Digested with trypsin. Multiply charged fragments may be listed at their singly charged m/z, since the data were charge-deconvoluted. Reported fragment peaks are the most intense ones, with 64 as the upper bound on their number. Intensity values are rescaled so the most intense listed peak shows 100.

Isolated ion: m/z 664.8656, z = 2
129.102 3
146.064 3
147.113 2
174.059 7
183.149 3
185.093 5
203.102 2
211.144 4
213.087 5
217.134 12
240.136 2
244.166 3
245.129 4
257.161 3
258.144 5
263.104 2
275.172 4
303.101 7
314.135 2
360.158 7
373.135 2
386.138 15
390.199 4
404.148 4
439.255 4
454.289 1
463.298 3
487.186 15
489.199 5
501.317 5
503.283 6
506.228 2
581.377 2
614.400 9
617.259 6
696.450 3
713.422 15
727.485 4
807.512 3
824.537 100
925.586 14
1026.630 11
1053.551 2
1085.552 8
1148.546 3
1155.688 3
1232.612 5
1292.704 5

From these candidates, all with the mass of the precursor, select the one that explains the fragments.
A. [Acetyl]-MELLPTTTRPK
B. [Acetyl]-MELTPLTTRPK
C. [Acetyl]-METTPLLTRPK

It's C: [Acetyl]-METTPLLTRPK.

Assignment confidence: 0.99
Peak assignments: 129.102 (y1-H2O); 146.064 (a1); 147.113 (y1); 174.059 (b1); 183.149 (internal-PL-CO); 185.093 (internal-TT-H2O); 203.102 (internal-TT); 211.144 (internal-PL); 244.166 (y2); 303.101 (b2); 386.138 (b3-H2O); 404.148 (b3); 454.289 (y8-H2O++); 463.298 (y8++); 487.186 (b4-H2O); 501.317 (y4); 581.377 (internal-PLLTR); 614.400 (y5); 727.485 (y6); 807.512 (y7-NH3); 824.537 (y7); 925.586 (y8); 1026.630 (y9); 1155.688 (y10)